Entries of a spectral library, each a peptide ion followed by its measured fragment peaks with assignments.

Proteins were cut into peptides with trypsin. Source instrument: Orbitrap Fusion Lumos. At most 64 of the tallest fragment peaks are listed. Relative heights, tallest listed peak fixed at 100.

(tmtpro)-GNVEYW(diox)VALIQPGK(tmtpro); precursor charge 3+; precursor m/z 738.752
136.076:11% = imm(Y)
174.055:17%
181.097:5%
202.050:9%
226.819:34%
226.834:3%
230.170:3%
232.178:2%
242.150:4% = internal-IQ
243.438:2%
261.514:2%
288.081:2%
290.149:4% = internal-W(diox)V-CO
303.201:9% = y3^2
305.214:6% = cleaved tag
310.140:2%
318.145:5% = internal-W(diox)V
352.699:10%
358.225:7%
382.140:18% = internal-YW(diox)
388.290:6%
420.241:2%
434.231:16%
442.743:3%
451.320:20% = y1
476.280:6% = b2
477.150:2%
481.209:3% = internal-YW(diox)V
508.341:25% = y2
518.836:3%
531.381:4%
534.257:4%
543.264:22%
575.347:19% = b3
592.801:9%
605.394:100% = y3
607.391:4%
638.393:2%
651.377:2%
652.895:3%
664.097:2%
676.397:2% = a4
682.412:3%
696.409:3%
704.390:75% = b4
715.445:10% = y4-H2O
716.425:24% = y4-NH3
719.463:7%
733.453:5% = y4
846.538:4% = y5
866.465:2%
867.452:19% = b5
884.480:33%
1027.565:2%
1057.527:3% = a6
1085.523:41% = b6
1184.593:9% = b7
1255.631:19% = b8
1316.766:2%
1319.773:2%
1322.772:3%
1368.718:5% = b9
Posterior probability: 0.90